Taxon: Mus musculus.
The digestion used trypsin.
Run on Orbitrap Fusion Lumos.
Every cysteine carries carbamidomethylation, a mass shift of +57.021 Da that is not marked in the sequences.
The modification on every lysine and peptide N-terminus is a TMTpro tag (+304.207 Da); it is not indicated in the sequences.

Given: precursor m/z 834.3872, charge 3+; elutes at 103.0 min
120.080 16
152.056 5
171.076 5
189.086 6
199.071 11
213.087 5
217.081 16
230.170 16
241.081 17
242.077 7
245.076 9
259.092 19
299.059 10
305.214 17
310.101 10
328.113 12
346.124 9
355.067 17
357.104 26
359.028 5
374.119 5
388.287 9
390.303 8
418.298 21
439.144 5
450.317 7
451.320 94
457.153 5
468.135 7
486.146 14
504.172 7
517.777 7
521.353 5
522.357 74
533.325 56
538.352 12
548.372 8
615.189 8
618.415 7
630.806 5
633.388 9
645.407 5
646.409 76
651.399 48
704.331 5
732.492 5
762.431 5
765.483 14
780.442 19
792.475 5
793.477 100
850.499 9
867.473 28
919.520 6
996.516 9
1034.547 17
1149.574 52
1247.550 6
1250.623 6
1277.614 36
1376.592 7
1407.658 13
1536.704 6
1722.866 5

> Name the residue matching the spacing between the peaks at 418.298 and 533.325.
Between the peaks lies a gap of 115.027, matching aspartate (D), for which the residue mass is 115.027.

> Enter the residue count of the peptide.
A total of 16 residues.

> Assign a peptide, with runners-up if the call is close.
IDLFGS(ph)DDEEESEEAK
Confidence: confident

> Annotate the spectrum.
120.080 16 Imm-F
152.056 5 none
171.076 5 none
189.086 6 internal-ES-CO
199.071 11 internal-ES-H2O
213.087 5 none
217.081 16 internal-ES
230.170 16 none
241.081 17 internal-EE-H2O
242.077 7 none
245.076 9 internal-DE
259.092 19 internal-EE
299.059 10 none
305.214 17 whole tag
310.101 10 none
328.113 12 internal-EES-H2O
346.124 9 internal-EES
355.067 17 none
357.104 26 none
359.028 5 none
374.119 5 internal-DEE
388.287 9 none
390.303 8 a_1
418.298 21 b_1
439.144 5 none
450.317 7 none
451.320 94 y_1
457.153 5 none
468.135 7 none
486.146 14 none
504.172 7 none
517.777 7 none
521.353 5 none
522.357 74 y_2
533.325 56 b_2
538.352 12 none
548.372 8 none
615.189 8 none
618.415 7 a_3
630.806 5 none
633.388 9 y_3-H2O
645.407 5 none
646.409 76 b_3
651.399 48 y_3
704.331 5 none
732.492 5 none
762.431 5 y_4-H2O
765.483 14 a_4
780.442 19 y_4
792.475 5 none
793.477 100 b_4
850.499 9 b_5
867.473 28 y_5
919.520 6 b_6-H3PO4
996.516 9 y_6
1034.547 17 b_7-H3PO4
1149.574 52 b_8-H3PO4
1247.550 6 b_8
1250.623 6 none
1277.614 36 none
1376.592 7 b_9
1407.658 13 b_10-H3PO4
1536.704 6 b_11-H3PO4
1722.866 5 none

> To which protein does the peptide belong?
Elongation factor 1-beta (Eef1b, O70251), residues 101 to 116 (shared; other genes: 1).

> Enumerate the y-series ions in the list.
y1, y2, y3, y4, y5 and y6.